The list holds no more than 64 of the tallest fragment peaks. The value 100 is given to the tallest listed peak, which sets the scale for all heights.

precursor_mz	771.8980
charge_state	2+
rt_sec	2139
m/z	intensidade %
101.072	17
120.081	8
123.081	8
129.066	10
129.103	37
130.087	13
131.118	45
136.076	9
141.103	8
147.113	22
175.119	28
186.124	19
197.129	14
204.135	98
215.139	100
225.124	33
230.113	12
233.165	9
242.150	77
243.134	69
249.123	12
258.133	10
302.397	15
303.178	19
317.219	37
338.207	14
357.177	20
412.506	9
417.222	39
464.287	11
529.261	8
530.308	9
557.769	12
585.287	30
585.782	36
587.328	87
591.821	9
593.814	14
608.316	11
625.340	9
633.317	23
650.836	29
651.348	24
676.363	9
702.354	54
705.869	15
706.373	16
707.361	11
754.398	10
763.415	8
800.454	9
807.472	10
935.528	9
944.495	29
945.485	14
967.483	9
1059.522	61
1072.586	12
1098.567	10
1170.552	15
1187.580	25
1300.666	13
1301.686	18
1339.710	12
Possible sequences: {"EILQDK[GG]DGLNQR": "99%"}
Mods: a diglycine remnant of ubiquitin on K6
Formula: C63H107N21O24
Calculated monoisotopic mass: 1541.7798 Da
Error: +1.1 ppm
Intensity explained: 54%
Backbone bonds with an ion: 10 of 11
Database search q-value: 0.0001
Taxon: Homo sapiens
Neutral mass: 1541.781 Da
Ions assigned: y1 = 175.119 | y2 = 303.178 | y3 = 417.222 | y4 = 530.308 | y5 = 587.328 | y6 = 702.354 | y7 = 944.495 | y8 = 1059.522 | y9 = 1187.580 | y10 = 1300.666 | y10(2+) = 650.836 | b2 = 243.134 | y9-17 = 1170.552 | y9-18(2+) = 585.287 | y9-17(2+) = 585.782 | b2-18 = 225.124 | b3-18 = 338.207 | a2 = 215.139 | internal LQ = 242.150 | internal LQD = 357.177 | Imm-Q = 101.072

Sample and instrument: Origin (species): Homo sapiens. Sample conditions: strain: U2OS; material: cells; treatment: MG132 (proteasome inhibitor); dose: 10 µM; time: 4 h; medium: DMEM with 10% fetal bovine serum; extract: diGly (K-ε-GG) antibody enrichment; fraction: pool P1. Proteins were cut into peptides with trypsin. The instrument was Q Exactive, and the fragmentation method was HCD.